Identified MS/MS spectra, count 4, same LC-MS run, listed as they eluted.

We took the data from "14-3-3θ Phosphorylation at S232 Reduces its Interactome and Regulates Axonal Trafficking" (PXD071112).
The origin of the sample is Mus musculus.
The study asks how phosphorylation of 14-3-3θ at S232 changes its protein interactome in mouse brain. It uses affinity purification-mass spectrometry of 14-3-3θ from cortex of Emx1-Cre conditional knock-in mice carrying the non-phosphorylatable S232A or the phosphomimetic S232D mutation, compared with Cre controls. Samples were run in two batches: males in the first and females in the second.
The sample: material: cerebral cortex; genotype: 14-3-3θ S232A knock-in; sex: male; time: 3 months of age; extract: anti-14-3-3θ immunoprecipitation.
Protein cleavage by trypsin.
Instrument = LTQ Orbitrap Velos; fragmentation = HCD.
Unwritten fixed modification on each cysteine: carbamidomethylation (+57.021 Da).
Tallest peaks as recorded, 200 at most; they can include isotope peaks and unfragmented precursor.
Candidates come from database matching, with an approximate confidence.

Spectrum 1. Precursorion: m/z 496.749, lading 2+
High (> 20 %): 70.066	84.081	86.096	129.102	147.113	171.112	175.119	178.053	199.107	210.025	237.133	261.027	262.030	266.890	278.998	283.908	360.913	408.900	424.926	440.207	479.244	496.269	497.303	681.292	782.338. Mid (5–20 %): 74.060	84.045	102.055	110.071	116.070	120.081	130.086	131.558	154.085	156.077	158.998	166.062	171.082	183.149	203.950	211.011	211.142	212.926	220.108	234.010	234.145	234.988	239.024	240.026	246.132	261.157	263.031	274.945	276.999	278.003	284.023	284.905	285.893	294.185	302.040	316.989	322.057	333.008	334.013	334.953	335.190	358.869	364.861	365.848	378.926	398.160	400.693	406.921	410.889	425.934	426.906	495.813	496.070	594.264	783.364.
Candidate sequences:
1) LPTSDGSTSK: 0.99
Formula: C40H69N11O18; Calculated monoisotopic mass: 991.4822 Da; Backbone bonds with an ion: 8 of 9; Order taken from the database: G6-S7
Explained peaks:
imm. P	70.066
imm. T	74.060
imm. K-NH3	84.081
imm. L/I	86.096
y1-H2O+	129.102
y1-NH3+	130.086
y1+	147.113
a2+	183.149
b2+	211.142
y2+	234.145
b3-H2O+	294.185
y3+	335.190
y9++	440.207
y5+	479.244
y6+	594.264
y7+	681.292
y8+	782.338

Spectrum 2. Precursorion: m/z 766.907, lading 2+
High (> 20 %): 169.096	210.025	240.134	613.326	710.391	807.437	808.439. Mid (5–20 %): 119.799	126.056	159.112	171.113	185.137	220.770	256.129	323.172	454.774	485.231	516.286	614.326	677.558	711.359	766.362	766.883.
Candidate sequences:
1) AVSPAATQPPPPSGAGK: 0.90
Formula: C67H109N19O22; Calculated monoisotopic mass: 1531.7995 Da; Backbone bonds with an ion: 5 of 16; Order taken from the database: A1-V2, S3-Q8, P12-K17
Explained peaks:
int(PA)	169.096
b2+	171.113
b3-H2O+	240.134
int(SPA)	256.129
int(QPP)	323.172
y6+	516.286
y7+	613.326
y7+ isotope	614.326
y8+	710.391
y9+	807.437
y9+ isotope	808.439

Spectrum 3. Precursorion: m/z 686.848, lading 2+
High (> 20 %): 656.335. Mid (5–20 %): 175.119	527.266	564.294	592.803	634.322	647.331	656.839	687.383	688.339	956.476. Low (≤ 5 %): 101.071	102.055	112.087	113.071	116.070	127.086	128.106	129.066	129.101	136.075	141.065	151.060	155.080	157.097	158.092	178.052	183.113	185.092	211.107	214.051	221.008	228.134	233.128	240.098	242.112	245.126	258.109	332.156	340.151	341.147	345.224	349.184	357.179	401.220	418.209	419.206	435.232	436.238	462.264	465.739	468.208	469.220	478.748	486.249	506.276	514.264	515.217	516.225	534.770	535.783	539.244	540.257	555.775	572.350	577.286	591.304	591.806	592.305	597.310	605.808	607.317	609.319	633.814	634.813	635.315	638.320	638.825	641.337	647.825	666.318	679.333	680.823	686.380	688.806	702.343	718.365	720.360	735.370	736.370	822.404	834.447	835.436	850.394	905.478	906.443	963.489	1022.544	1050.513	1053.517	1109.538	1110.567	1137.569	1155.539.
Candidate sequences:
1) [Gln->pyro-Glu]-QVEQAVQTAPYR: 0.99
Formula: C60H93N17O20; Calculated monoisotopic mass: 1371.6783 Da; Backbone bonds with an ion: 9 of 11; Order taken from the database: Q1-V2, P10-Y11
Explained peaks:
imm. Q	101.071
imm. E	102.055
imm. R-NH3	112.087
imm. Y	136.075
y1-NH3+	158.092
y1+	175.119
a2+	183.113
b2+	211.107
b3+	340.151
y3-NH3+	418.209
y3+	435.232
y3+ isotope	436.238
b4+	468.208
y4+	506.276
b5+	539.244
y5+	607.317
b6+	638.320
y6-NH3+	718.365
y6+	735.370
y6+ isotope	736.370
y7+	834.447
b8-NH3+	850.394
y8+	905.478

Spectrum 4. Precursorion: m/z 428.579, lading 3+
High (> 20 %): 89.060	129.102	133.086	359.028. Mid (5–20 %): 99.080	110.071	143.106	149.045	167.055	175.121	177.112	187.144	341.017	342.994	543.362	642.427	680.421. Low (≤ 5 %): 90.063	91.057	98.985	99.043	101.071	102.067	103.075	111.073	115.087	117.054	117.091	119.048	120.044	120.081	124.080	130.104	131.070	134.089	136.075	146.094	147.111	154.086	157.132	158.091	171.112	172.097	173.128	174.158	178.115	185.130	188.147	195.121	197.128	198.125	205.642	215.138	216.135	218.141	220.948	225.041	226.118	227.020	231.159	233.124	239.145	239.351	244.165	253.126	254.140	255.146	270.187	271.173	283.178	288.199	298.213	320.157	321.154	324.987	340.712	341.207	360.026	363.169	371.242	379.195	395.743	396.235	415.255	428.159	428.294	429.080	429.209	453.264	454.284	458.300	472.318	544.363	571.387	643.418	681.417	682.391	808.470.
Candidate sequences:
1) SKYPQHALALR: 0.90
Formula: C58H94N18O15; Calculated monoisotopic mass: 1282.7146 Da; Backbone bonds with an ion: 8 of 10; Order taken from the database: S1-K2, L8-A9
Explained peaks:
imm. Q	101.071
imm. H	110.071
imm. H isotope	111.073
imm. Y	136.075
y1-NH3+	158.091
y1+	175.121
b2-H2O+	198.125
b2+	216.135
y2-NH3+	271.173
y2+	288.199
y6++	340.712
b3+	379.195
y7-NH3++	396.235
y8++	453.264
y4+	472.318
y5+	543.362
y5+ isotope	544.363
y6+	680.421
y7+	808.470